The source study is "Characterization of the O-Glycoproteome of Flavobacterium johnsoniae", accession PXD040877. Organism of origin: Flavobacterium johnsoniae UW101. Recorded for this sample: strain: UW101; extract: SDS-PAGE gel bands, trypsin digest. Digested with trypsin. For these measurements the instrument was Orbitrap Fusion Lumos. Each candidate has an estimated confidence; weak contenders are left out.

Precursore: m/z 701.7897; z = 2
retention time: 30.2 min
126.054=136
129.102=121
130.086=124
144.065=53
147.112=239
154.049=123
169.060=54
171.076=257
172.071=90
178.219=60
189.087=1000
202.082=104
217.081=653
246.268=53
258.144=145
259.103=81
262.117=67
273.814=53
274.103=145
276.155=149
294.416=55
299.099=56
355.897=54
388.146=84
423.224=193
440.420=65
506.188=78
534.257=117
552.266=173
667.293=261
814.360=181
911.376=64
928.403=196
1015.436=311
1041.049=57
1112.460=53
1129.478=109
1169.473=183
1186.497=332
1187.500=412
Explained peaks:
y1-H2O 129.102
y1-NH3 130.086
y1 147.112
int(GN) 172.071
a2 189.087
int(NS) 202.082
b2 217.081
y2-H2O 258.144
int(GNS) 259.103
int(NF) 262.117
b3 274.103
y2 276.155
b4 388.146
y3 423.224
int(NFDE) 506.188
y4-H2O 534.257
y4 552.266
y5 667.293
y6 814.360
y7-NH3 911.376
y7 928.403
y8 1015.436
y9-NH3 1112.460
y9 1129.478
y10-NH3 1169.473
y10 1186.497
y10 isotope 1187.500
Interpretation: SEGNSNFDEFEK
Probability correct: 0.99
Mods: none
Theoretical neutral mass: 1401.5685 Da
Share of listed intensity explained: 84%
Protein match: Uncharacterized protein (Fjoh_1536, A5FJQ3)
Organism: Flavobacterium johnsoniae
Residues the ladder does not order: S1-E2